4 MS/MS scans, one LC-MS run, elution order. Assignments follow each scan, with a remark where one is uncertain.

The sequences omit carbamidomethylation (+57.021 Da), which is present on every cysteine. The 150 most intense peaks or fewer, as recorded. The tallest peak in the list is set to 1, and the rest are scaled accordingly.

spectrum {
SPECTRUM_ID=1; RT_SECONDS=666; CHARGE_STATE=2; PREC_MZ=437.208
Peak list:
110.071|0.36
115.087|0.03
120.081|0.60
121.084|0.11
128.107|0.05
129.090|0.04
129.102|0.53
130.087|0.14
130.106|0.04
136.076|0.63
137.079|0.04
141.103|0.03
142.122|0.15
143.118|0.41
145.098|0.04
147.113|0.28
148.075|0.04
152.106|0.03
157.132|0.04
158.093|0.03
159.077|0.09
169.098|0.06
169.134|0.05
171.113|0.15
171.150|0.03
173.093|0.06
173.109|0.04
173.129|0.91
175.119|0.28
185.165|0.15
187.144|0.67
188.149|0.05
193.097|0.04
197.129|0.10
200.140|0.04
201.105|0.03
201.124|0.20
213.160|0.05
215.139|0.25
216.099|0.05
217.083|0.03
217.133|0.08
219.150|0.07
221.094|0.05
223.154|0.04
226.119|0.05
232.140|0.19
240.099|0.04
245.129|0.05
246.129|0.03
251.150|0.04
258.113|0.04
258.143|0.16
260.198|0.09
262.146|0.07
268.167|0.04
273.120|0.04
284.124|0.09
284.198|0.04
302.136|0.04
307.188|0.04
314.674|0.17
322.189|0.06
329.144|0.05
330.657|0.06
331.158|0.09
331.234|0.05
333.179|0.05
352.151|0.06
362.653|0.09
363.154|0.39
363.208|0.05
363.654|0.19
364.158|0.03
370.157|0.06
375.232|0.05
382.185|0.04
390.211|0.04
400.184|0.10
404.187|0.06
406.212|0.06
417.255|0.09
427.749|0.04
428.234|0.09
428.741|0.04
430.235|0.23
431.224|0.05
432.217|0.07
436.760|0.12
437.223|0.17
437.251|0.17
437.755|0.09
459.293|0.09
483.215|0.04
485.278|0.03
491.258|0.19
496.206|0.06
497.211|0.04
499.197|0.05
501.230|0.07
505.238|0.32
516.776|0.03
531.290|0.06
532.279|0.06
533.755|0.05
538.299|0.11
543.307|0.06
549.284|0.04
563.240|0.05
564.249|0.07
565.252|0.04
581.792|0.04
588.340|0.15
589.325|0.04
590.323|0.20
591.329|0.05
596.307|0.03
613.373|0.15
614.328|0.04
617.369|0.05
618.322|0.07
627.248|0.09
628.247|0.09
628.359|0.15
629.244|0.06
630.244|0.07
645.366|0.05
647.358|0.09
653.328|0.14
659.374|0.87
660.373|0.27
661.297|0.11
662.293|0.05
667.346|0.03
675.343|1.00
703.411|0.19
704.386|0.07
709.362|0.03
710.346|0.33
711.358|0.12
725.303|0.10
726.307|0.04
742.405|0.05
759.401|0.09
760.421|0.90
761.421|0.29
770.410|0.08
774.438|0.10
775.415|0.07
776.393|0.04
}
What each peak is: 136.076 (imm. Y); 137.079 (imm. Y isotope); 158.093 (y1-NH3); 175.119 (y1); 193.097 (a2); 221.094 (b2); 538.299 (y4); 653.328 (y5); 710.346 (y6)
Putative peptide: YGDSLYR
Posterior probability: 60%
Could also be: none close

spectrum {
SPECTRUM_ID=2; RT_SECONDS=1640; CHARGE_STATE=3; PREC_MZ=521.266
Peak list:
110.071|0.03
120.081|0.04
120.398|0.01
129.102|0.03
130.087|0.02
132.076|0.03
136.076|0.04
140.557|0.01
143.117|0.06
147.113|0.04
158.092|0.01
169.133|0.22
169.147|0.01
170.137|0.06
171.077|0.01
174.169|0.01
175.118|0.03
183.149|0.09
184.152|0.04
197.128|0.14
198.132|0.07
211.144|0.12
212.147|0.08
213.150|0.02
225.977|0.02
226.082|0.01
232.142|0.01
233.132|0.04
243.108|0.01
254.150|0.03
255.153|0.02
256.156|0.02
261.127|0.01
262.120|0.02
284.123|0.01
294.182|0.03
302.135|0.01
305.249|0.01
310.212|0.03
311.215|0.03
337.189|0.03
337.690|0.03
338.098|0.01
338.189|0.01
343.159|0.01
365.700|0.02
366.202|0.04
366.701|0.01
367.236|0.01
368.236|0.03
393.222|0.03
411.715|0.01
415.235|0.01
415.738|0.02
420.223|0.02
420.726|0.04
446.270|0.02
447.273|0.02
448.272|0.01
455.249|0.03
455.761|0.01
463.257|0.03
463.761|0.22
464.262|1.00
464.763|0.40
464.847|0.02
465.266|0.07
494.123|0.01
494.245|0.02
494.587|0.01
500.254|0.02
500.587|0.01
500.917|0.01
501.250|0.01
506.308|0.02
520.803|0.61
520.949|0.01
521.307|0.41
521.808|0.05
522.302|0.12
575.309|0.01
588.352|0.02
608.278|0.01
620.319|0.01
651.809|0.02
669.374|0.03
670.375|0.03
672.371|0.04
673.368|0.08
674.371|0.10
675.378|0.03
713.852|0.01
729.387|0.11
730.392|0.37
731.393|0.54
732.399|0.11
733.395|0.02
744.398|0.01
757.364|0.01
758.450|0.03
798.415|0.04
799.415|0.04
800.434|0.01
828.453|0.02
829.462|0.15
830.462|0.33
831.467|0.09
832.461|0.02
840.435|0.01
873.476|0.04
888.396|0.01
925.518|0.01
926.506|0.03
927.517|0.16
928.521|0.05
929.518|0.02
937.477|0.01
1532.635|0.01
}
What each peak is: none made
Putative peptide: not identified
Several fragments fit a peptide of similar m/z: IPVGPETLGR [z=2] - 175.118 (y1); 211.144 (b2); 232.142 (y2); 310.212 (b3); 367.236 (b4); 446.270 (y4); 672.371 (y6); 729.387 (y7); 828.453 (y8)

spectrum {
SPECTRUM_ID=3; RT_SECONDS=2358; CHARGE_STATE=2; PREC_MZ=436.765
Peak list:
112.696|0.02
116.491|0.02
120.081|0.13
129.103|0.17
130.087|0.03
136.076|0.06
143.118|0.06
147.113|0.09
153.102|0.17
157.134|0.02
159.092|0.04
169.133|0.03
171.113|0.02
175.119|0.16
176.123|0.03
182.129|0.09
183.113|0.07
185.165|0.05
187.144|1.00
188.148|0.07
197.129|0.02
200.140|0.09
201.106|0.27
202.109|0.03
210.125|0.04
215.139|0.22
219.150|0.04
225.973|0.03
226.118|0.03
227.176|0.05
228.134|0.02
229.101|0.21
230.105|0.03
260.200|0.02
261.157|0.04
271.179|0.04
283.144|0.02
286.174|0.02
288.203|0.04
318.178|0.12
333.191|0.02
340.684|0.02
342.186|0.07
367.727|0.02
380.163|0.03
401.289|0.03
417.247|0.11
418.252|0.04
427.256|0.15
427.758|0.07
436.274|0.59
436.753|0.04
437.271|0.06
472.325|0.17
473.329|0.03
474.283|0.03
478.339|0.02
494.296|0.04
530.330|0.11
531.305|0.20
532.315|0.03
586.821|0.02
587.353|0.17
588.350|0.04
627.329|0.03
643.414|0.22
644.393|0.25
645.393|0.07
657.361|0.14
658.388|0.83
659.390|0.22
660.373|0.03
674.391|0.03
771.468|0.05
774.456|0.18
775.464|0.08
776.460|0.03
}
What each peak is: 175.119 (y1); 176.123 (y1 isotope); 187.144 (a2); 188.148 (a2 isotope); 197.129 (b2-H2O); 215.139 (b2); 227.176 (LL internal); 271.179 (y2-NH3); 286.174 (b3); 288.203 (y2); 401.289 (y3); 472.325 (y4); 473.329 (y4 isotope); 587.353 (y5); 658.388 (y6); 659.390 (y6 isotope); 771.468 (y7)
Putative peptide: TLADALLR
Posterior probability: 99%
Could also be: none close
Modified residues: none | Elemental formula: C38H69N11O12 | Theoretical neutral mass: 871.5127 Da

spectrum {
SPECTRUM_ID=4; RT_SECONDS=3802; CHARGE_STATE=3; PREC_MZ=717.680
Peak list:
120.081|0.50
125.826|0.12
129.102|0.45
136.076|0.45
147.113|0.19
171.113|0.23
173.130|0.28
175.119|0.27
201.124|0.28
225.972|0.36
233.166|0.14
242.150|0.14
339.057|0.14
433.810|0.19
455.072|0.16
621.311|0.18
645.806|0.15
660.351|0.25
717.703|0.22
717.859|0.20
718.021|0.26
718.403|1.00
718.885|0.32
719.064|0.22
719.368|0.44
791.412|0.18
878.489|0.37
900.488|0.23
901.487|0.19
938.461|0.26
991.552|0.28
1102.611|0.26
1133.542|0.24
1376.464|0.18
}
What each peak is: none made
Putative peptide: unidentified

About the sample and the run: Organism(s): Scophthalmus maximus. Recorded for this sample: material: liver lipid droplets; time: 48 hours post-injection; treatment: PBS injection (control). Proteins were subjected to digestion with trypsin. The spectra come from Q Exactive HF, and fragmentation was by HCD.